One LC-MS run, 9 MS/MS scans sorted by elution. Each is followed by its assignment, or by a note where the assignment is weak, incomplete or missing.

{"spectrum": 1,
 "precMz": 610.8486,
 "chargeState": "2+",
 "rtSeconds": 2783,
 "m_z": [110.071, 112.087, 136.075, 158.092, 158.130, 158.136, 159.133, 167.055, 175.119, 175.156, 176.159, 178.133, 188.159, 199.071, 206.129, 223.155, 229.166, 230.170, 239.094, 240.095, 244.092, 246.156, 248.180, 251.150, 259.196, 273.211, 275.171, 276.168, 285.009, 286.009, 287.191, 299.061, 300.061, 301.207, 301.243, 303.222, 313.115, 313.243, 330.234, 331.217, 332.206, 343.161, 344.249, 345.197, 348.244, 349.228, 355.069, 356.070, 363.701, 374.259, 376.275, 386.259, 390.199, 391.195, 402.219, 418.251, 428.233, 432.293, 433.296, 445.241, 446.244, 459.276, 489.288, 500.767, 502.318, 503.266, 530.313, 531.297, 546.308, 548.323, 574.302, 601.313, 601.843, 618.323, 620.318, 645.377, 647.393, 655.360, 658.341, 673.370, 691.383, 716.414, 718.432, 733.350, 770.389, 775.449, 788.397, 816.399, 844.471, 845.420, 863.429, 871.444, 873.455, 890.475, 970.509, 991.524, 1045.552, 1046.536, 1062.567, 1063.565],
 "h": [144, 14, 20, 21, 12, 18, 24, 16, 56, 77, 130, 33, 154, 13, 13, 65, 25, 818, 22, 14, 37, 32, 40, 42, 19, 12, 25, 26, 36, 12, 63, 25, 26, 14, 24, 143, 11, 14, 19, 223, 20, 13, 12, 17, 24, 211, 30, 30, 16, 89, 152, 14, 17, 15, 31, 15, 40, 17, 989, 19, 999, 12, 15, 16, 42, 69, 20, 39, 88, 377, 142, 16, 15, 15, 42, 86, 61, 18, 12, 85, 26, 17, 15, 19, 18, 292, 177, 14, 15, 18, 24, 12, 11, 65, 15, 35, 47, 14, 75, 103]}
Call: (+229.16)-TN(+0.98)GAVN(+0.98)GK(+229.16) (prob. 99%)
Modifications: a TMT 6/10/11-plex tag on the N-terminus, deamidation on N2, deamidation on N6 and a TMT 6/10/11-plex tag on K8
Intensity explained: 67%
Species: Homo sapiens
Observed mass: 1219.683 Da
Order taken from the database: none
Fragment matches:
cleaved tag: 230.170
int N(+0.98)GA: 244.092
a1: 303.222
b1: 331.217
int N(+0.98)GAV: 343.161
y1: 376.275
a2: 418.251
b2-H2O: 428.233
y2: 433.296
b2: 446.244
b3: 503.266
y3-H2O: 530.313
y3-NH3: 531.297
a4: 546.308
y3: 548.323
b4: 574.302
precursor-H2O^2+: 601.843
a5: 645.377
y4: 647.393
b5-H2O: 655.360
b5: 673.370
y5: 718.432
b6-H2O: 770.389
y6: 775.449
b6: 788.397
b7: 845.420
y7-NH3: 873.455
y7: 890.475

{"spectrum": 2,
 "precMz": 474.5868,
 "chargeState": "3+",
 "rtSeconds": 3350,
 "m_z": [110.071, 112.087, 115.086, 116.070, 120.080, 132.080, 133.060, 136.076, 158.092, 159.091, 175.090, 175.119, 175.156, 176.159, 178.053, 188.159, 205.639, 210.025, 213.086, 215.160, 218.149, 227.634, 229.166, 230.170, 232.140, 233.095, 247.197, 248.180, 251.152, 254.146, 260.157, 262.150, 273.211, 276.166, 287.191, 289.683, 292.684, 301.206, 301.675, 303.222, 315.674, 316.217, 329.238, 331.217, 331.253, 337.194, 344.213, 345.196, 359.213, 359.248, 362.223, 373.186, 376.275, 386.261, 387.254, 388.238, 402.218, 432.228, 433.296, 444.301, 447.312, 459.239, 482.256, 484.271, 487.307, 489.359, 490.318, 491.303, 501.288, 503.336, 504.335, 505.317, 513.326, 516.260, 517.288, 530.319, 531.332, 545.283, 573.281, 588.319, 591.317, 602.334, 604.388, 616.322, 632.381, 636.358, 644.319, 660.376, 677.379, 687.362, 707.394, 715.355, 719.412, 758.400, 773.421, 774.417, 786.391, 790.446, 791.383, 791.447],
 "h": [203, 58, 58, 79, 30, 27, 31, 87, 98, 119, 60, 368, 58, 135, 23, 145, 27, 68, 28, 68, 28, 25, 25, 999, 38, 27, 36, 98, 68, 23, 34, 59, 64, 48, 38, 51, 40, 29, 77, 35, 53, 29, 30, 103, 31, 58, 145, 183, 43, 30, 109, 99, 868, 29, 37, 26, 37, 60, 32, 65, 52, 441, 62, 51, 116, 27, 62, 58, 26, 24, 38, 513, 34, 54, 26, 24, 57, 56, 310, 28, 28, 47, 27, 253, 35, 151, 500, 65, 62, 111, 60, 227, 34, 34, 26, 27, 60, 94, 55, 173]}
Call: (+229.16)-NN(+0.98)GGAAAMEK(+229.16) (prob. 80%); or (+229.16)-N(+0.98)NGGAAAMEK(+229.16) (prob. 15%)
These differ only in where the modification sits.
Species: Homo sapiens
Observed mass: 1420.739 Da
Fragment matches, assuming the first:
cleaved tag: 230.170
a1: 316.217
b1: 344.213
y4-H2O^2+: 345.196
y1-NH3: 359.248
y1: 376.275
b2: 459.239
y8^2+: 482.256
y2-H2O: 487.307
y2: 505.317
b3: 516.260
a4: 545.283
b4: 573.281
a5: 616.322
y3: 636.358
b5: 644.319
a6: 687.362
y4: 707.394
b6: 715.355
a7: 758.400
b7: 786.391

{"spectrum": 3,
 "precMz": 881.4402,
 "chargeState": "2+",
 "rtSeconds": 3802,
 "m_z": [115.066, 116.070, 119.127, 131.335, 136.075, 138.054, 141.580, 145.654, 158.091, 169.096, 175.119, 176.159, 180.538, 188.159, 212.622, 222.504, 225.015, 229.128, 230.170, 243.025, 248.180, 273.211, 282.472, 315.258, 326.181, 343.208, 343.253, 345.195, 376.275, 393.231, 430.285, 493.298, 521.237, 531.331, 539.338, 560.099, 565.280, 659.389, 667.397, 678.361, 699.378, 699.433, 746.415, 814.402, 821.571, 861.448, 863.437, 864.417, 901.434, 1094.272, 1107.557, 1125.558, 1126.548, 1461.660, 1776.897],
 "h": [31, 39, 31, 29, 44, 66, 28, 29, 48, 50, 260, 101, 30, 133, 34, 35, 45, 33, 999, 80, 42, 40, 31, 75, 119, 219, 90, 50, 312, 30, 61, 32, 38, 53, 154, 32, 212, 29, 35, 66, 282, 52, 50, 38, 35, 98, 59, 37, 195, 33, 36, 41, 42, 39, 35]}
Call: (+229.16)-LSTQSN(+0.98)SN(+0.98)NIEPAR (prob. 98%)
Modifications: a TMT 6/10/11-plex tag on the N-terminus, deamidation on N6 and deamidation on N8
Intensity explained: 54%
Species: Homo sapiens
Observed mass: 1760.866 Da
Order taken from the database: N9-E11, P12-A13
Fragment matches:
y1-NH3: 158.091
y1: 175.119
y2-NH3: 229.128
cleaved tag: 230.170
a1: 315.258
y3-NH3: 326.181
y3: 343.208
b1: 343.253
b2: 430.285
b3: 531.331
b4: 659.389
y6: 699.378
b5: 746.415
y7: 814.402
b6: 861.448
y8: 901.434

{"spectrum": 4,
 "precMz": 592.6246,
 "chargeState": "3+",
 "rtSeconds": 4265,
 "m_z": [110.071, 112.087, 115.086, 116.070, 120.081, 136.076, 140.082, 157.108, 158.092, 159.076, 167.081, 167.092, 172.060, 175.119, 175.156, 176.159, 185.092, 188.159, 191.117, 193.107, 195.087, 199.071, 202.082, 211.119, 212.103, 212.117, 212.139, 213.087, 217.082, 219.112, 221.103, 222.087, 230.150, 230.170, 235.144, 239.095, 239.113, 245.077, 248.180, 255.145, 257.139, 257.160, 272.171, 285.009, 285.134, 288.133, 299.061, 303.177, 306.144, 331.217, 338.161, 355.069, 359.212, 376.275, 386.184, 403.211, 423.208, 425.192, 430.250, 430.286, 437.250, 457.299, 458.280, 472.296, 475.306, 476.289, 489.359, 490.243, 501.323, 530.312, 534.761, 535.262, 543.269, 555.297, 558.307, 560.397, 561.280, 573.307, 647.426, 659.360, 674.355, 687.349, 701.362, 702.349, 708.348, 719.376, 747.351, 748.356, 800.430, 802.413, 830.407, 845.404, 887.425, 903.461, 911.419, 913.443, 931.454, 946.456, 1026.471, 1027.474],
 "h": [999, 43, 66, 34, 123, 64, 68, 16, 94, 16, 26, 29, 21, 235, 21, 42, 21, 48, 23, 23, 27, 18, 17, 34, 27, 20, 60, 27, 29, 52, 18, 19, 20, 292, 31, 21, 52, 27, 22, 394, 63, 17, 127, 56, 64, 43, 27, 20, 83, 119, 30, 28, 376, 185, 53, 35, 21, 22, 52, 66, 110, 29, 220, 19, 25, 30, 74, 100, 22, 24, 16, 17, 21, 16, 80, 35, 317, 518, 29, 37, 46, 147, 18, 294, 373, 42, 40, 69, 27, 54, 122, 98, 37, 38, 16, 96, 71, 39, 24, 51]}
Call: (+229.16)-EVN(+0.98)EQTHFASMPR (prob. 99%)
Modifications: a TMT 6/10/11-plex tag on the N-terminus and deamidation on N3
Intensity explained: 73%
Species: Homo sapiens
Observed mass: 1774.852 Da
Order taken from the database: none
Fragment matches:
imm(H): 110.071
imm(R-NH3): 112.087
imm(F): 120.081
y1-H2O: 157.108
y1-NH3: 158.092
int AS: 159.076
y1: 175.119
int FA-CO: 191.117
int TH-CO: 211.119
int N(+0.98)E-CO: 217.082
int FA: 219.112
int TH-H2O: 221.103
cleaved tag: 230.170
int TH: 239.113
int N(+0.98)E: 245.077
y2-NH3: 255.145
int HF-CO: 257.139
y2: 272.171
int HF: 285.134
int FAS-H2O: 288.133
int FAS: 306.144
a1: 331.217
b1: 359.212
y3-NH3: 386.184
y3: 403.211
y7^2+: 423.208
a2: 430.286
b2: 458.280
y4: 490.243
b7^2+: 534.761
b7^2+ 13C: 535.262
y5-H2O: 543.269
b3-H2O: 555.297
y5: 561.280
b3: 573.307
a4: 674.355
b4: 702.349
y6: 708.348
a5: 802.413
b5: 830.407
y7: 845.404
a6: 903.461
b6-H2O: 913.443
b6: 931.454
y8: 946.456

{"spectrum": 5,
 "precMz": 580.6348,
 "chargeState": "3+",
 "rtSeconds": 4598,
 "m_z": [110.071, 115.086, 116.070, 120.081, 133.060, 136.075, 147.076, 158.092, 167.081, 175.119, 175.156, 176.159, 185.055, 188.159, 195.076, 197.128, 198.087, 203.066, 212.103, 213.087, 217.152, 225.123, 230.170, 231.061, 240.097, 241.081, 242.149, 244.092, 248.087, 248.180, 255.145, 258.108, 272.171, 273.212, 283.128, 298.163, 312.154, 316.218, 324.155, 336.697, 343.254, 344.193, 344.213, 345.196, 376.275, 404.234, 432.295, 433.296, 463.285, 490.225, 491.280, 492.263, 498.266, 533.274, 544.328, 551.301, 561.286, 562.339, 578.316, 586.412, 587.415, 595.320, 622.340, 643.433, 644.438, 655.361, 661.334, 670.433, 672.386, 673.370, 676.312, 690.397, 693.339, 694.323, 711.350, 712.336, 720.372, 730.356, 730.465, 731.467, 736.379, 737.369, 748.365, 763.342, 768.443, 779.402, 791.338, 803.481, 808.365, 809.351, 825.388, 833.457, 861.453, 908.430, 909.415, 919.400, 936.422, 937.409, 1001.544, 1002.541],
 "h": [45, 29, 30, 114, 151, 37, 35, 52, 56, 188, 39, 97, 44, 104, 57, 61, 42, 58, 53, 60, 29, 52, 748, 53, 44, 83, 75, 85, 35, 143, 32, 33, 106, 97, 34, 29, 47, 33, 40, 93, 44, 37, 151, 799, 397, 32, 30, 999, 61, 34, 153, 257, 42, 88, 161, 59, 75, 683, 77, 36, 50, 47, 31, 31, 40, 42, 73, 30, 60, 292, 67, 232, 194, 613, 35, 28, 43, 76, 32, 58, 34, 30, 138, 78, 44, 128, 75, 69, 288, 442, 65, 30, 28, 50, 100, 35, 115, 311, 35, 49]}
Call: (+229.16)-N(+0.98)FSDN(+0.98)QLQEGK(+229.16) (prob. 85%); or (+229.16)-N(+0.98)FSDNQ(+0.98)LQEGK(+229.16) (prob. 5%); or (+229.16)-NFSDN(+0.98)Q(+0.98)LQEGK(+229.16) (prob. 5%)
These differ only in where the modification sits.
Modifications: a TMT 6/10/11-plex tag on the N-terminus, deamidation on N1, deamidation on N5 and a TMT 6/10/11-plex tag on K11
Intensity explained: 61%
Species: Homo sapiens
Observed mass: 1738.883 Da
Order taken from the database: S3-D4
Fragment matches, assuming the first:
imm(F): 120.081
int SD-H2O: 185.055
int SD: 203.066
y2^2+: 217.152
cleaved tag: 230.170
int DN(+0.98): 231.061
int QE-H2O: 240.097
int QL: 242.149
int N(+0.98)Q: 244.092
int QE: 258.108
y4-H2O^2+: 336.697
b1: 345.196
y1: 376.275
y2: 433.296
b2: 492.263
y3-H2O: 544.328
a3: 551.301
b3-H2O: 561.286
y3: 562.339
y4-H2O: 672.386
y4-NH3: 673.370
b4-H2O: 676.312
y4: 690.397
b4: 694.323
b5-H2O: 791.338
y5: 803.481
b5: 809.351
a6: 909.415
b6-H2O: 919.400
b6: 937.409

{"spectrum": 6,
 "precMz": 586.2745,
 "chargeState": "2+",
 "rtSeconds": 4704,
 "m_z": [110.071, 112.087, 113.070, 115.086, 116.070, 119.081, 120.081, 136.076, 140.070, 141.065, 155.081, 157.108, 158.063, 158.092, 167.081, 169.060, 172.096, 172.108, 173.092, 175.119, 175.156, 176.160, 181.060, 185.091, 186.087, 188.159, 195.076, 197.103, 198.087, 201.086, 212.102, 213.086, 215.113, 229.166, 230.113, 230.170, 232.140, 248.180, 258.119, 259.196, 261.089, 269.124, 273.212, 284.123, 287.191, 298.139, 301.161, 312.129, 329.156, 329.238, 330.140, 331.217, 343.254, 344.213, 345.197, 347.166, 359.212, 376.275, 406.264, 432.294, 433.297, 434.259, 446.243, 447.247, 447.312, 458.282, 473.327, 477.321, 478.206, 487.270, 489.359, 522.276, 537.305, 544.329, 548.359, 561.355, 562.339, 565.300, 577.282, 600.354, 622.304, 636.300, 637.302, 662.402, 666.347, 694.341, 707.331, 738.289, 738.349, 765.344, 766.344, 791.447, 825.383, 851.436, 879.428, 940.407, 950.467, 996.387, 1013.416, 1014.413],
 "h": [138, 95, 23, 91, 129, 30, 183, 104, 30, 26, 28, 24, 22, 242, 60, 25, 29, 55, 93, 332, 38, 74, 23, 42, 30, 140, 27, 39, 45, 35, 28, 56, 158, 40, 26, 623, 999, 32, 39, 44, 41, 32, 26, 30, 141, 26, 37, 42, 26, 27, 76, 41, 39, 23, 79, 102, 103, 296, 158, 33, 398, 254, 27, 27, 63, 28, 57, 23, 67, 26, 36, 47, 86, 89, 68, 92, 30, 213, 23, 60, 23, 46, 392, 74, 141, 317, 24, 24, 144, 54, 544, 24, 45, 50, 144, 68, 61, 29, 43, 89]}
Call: (+229.16)-GFMEMN(+0.98)GR (prob. 99%)
Modifications: a TMT 6/10/11-plex tag on the N-terminus and deamidation on N6
Intensity explained: 45%
Species: Homo sapiens
Observed mass: 1170.534 Da
Order taken from the database: none
Fragment matches:
imm(R-NH3): 112.087
imm(F): 120.081
y1-H2O: 157.108
y1-NH3: 158.092
y1: 175.119
y2-NH3: 215.113
cleaved tag: 230.170
y2: 232.140
a1: 259.196
b1: 287.191
y3-H2O: 329.156
y3-NH3: 330.140
y3: 347.166
a2: 406.264
b2: 434.259
y4: 478.206
a3: 537.305
b3: 565.300
a4: 666.347
b4: 694.341
y6: 738.289
b5: 825.383
b6: 940.407

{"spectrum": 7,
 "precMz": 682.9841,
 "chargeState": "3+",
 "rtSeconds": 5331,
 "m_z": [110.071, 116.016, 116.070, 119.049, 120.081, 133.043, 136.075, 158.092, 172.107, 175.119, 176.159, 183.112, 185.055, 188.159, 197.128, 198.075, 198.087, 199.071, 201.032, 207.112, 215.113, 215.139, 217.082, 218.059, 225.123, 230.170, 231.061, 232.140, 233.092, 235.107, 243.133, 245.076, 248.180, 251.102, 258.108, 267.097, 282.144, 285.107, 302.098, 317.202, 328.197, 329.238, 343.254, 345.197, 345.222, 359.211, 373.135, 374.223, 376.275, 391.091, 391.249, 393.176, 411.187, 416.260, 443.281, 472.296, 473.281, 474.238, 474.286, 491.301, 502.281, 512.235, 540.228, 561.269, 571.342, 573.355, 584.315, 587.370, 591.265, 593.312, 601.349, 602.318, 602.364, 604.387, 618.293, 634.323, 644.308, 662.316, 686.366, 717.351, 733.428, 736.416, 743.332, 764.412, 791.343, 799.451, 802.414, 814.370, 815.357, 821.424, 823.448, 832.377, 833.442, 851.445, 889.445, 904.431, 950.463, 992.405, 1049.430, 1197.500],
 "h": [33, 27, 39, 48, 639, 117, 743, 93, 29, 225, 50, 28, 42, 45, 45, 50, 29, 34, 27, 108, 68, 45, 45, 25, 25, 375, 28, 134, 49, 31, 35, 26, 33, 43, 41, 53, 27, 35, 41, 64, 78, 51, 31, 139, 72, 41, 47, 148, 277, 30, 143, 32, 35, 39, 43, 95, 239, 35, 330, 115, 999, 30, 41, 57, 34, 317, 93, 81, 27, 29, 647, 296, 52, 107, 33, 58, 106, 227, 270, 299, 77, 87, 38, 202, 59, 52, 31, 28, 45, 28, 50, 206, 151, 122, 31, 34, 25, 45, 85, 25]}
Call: (+229.16)-SGQVYSFGC(+57.02)N(+0.98)DEGALGR (prob. 99%)
Modifications: a TMT 6/10/11-plex tag on the N-terminus, carbamidomethylation on C9 and deamidation on N10
Intensity explained: 64%
Species: Homo sapiens
Observed mass: 2045.930 Da
Order taken from the database: D11-E12
Fragment matches:
imm(F): 120.081
imm(C(cam)): 133.043
imm(Y): 136.075
y1-NH3: 158.092
y1: 175.119
int SF-CO: 207.112
y2-NH3: 215.113
int DE-CO: 217.082
int GC(+57.02): 218.059
cleaved tag: 230.170
int N(+0.98)D: 231.061
y2: 232.140
int YS-H2O: 233.092
int SF: 235.107
int DE: 245.076
int YS: 251.102
int EGA: 258.108
int DEG: 302.098
b1: 317.202
y3-NH3: 328.197
y3: 345.222
int DEGA: 373.135
b2: 374.223
int C(+57.02)N(+0.98)D: 391.091
y4: 416.260
y5: 473.281
a3: 474.286
b3: 502.281
a4: 573.355
b4: 601.349
y7: 717.351
a5: 736.416
b5: 764.412
y8-H2O: 814.370
y8-NH3: 815.357
a6: 823.448
y8: 832.377
b6: 851.445
y9: 992.405
y10: 1049.430

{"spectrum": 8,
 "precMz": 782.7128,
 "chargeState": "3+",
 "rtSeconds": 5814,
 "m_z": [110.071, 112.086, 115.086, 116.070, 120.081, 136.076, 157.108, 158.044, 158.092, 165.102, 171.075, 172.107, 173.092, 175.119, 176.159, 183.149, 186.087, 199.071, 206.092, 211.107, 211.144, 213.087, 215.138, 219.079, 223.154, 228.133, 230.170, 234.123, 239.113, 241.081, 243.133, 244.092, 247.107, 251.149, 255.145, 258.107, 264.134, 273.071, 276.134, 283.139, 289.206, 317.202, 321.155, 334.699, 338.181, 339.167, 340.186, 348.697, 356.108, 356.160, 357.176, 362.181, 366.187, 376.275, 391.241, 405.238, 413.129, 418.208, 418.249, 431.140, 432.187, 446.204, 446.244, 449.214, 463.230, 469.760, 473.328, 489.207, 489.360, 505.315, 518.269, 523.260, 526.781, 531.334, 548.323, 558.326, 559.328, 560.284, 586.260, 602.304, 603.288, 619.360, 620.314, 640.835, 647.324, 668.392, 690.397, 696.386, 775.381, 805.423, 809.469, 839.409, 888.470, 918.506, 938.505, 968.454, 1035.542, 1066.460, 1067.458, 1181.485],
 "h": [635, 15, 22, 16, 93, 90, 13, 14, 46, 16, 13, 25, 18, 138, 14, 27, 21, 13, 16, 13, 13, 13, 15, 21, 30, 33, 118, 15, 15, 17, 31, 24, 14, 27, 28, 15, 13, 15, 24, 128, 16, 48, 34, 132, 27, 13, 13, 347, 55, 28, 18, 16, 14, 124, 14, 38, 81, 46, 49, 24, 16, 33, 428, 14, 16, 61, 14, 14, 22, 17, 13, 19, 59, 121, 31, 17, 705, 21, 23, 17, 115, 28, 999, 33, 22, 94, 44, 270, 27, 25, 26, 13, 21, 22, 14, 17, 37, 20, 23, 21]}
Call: (+229.16)-SELHIENLN(+0.98)MEADPGQYR (prob. 98%)
Modifications: a TMT 6/10/11-plex tag on the N-terminus and deamidation on N9
Intensity explained: 77%
Species: Homo sapiens
Observed mass: 2345.117 Da
Order taken from the database: M10-D13, G15-Q16
Fragment matches:
imm(H): 110.071
imm(R-NH3): 112.086
imm(Y): 136.076
y1-H2O: 157.108
y1-NH3: 158.092
y1: 175.119
int GQ: 186.087
int DP: 213.087
int EL-CO: 215.138
int LH-CO: 223.154
int NL: 228.133
cleaved tag: 230.170
int EL: 243.133
int EN: 244.092
int LH: 251.149
int PGQ: 283.139
a1: 289.206
b1: 317.202
y2-NH3: 321.155
y2: 338.181
int IEN-H2O: 339.167
b4^2+: 348.697
int IEN: 357.176
b5^2+: 405.238
a2: 418.249
int PGQY: 446.204
b2: 446.244
y3-NH3: 449.214
b6^2+: 469.760
b7-NH3^2+: 518.269
y4: 523.260
b7^2+: 526.781
a3: 531.334
b3: 559.328
y5-NH3: 603.288
y5: 620.314
b9^2+: 640.835
a4: 668.392
b4: 696.386
b5: 809.469
b6: 938.505
y9: 1066.460
y9 13C: 1067.458
y10: 1181.485

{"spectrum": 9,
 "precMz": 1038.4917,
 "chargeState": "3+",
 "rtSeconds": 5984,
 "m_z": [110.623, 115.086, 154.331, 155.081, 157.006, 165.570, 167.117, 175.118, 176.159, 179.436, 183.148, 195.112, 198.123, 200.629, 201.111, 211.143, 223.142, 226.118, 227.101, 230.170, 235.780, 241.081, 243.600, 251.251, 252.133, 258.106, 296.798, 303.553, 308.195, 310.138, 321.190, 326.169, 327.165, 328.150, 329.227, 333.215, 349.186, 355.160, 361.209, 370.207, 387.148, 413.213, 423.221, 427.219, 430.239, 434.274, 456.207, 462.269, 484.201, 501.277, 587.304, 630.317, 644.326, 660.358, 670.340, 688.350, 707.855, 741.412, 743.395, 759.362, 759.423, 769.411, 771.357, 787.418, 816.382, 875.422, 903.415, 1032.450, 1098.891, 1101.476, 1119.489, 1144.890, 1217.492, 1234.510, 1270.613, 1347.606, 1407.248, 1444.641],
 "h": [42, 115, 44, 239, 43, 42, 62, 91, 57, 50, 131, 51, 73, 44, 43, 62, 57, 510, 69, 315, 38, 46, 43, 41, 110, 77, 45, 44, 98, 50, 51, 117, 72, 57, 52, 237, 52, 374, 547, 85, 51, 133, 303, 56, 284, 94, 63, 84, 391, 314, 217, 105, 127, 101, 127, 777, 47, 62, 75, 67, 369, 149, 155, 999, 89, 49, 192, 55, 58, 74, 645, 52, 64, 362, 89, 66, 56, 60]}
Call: (+229.16)-MPETVPQEEM(+15.99)PGPPLN(+0.98)SESGEEAPTGR at M+1 (prob. 90%)
Modifications: a TMT 6/10/11-plex tag on the N-terminus, oxidation on M10 and deamidation on N16
Intensity explained: 85%
Species: Homo sapiens
Observed mass: 3112.453 Da (M+1 peak)
Order taken from the database: P2-E3, P6-E9, M10-G12, P24-G26
Fragment matches:
int PG: 155.081
int PP-CO: 167.117
y1: 175.118
int PL-CO: 183.148
int PP: 195.112
int PQ-CO: 198.123
int PL: 211.143
int PQ: 226.118
int PE: 227.101
cleaved tag: 230.170
int PGP: 252.133
int QE: 258.106
int PPL: 308.195
int PET-H2O: 310.138
int PLN(+0.98): 326.169
int APTG: 327.165
int PET: 328.150
a1: 333.215
int PGPP: 349.186
int PQE: 355.160
b1: 361.209
int QEE: 387.148
y4-NH3: 413.213
int PPLN(+0.98): 423.221
int PETV: 427.219
y4: 430.239
int PGPPL: 462.269
int PQEE: 484.201
y5: 501.277
b3: 587.304
y6: 630.317
a4: 660.358
b4-H2O: 670.340
b4: 688.350
y7: 759.362
a5: 759.423
b5-H2O: 769.411
y15^2+: 771.357
b5: 787.418
y8: 816.382
y9: 903.415
y10: 1032.450
y11-H2O: 1101.476
y11: 1119.489
y12-NH3: 1217.492
y12: 1234.510
b9: 1270.613
y13: 1347.606
y14: 1444.641

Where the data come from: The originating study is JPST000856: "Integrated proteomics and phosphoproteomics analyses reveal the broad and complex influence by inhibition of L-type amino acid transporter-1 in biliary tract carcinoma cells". Sample species: Homo sapiens. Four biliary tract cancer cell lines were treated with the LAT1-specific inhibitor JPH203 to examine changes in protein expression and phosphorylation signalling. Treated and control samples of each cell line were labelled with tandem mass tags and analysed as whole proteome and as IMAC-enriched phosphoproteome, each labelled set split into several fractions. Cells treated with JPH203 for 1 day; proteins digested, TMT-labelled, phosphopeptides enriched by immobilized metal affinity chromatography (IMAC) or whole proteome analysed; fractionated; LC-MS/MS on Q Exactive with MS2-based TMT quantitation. Conditions of this sample: strain: KKU-213; material: biliary tract cancer cells; extract: whole proteome. Proteolytic enzyme: trypsin. Mass spectrometer: Q Exactive.